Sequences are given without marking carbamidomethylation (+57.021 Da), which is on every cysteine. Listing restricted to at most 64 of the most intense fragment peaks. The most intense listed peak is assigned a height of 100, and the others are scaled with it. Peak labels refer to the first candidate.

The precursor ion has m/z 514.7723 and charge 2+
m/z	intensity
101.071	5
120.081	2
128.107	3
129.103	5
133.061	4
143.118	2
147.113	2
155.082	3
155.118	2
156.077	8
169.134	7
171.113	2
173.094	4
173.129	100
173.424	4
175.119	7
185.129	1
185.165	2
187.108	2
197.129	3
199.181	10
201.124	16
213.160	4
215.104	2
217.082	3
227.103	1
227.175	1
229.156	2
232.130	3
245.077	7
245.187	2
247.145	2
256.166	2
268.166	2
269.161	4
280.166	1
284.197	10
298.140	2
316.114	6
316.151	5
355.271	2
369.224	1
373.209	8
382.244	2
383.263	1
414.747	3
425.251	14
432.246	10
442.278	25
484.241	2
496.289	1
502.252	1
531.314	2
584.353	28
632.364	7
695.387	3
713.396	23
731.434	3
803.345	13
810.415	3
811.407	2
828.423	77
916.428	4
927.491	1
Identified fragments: 175.119 y1 +R, 442.278 y4 +PGL, 584.353 y6 +AA, 713.396 y7 +E, 828.423 y8 +D, 927.491 y9 +V, 201.124 b2 +TV, 316.151 b3 +D, 425.251 y4-17, 496.289 y5-17, 695.387 y7-18, 810.415 y8-18, 298.140 b3-18, 173.129 a2, 143.118 int. GL-28, 155.082 int. PG, 171.113 int. GL, 187.108 int. VD-28, 215.104 int. VD, 217.082 int. DE-28, 245.077 int. DE, 268.166 int. PGL, 316.114 int. DEA
Top candidate: TVDEAAPGLR
Assignment confidence: 0.99
Lower-ranked matches: n/a
Elemental formula: C43H73N13O16; Precursor error: +0.2 ppm; Cleavages seen: 6 of 9; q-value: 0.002; Cleavage: one end was not made by the enzyme

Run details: The sample is from Arabidopsis thaliana. Digestion: trypsin. Which instrument and fragmentation? Q Exactive and HCD.